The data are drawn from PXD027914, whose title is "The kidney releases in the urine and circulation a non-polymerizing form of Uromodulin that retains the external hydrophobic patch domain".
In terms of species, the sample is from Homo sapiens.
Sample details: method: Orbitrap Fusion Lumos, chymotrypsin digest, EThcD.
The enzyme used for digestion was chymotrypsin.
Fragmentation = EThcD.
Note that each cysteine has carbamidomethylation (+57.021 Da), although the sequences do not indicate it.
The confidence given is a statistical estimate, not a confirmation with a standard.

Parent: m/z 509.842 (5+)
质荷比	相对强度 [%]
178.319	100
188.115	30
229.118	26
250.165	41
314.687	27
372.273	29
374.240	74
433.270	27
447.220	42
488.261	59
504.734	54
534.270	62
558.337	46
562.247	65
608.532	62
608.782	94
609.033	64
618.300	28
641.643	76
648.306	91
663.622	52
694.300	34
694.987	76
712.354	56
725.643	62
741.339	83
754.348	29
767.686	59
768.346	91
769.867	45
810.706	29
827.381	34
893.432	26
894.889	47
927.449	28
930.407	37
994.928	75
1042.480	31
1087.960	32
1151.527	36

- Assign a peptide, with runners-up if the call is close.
  VEKCCKADDKETCFAEEGKKL (near certain)

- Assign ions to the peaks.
  229.118 = b2, 372.273 = z3, 374.240 = c3, 447.220 = c7 2+, 504.734 = c8 2+, 534.270 = c4, 558.337 = z5, 562.247 = c9 2+, 618.300 = z16 3+, 648.306 = z11 2+, 663.622 = c16 3+, 694.300 = c5, 712.354 = z12 2+, 725.643 = c18 3+, 741.339 = c12 2+, 767.686 = z19 3+, 768.346 = c19 3+, 769.867 = z13 2+, 810.706 = z20 3+, 827.381 = z14 2+, 893.432 = c7, 894.889 = c14 2+, 930.407 = c15 2+, 994.928 = c16 2+, 1087.960 = c18 2+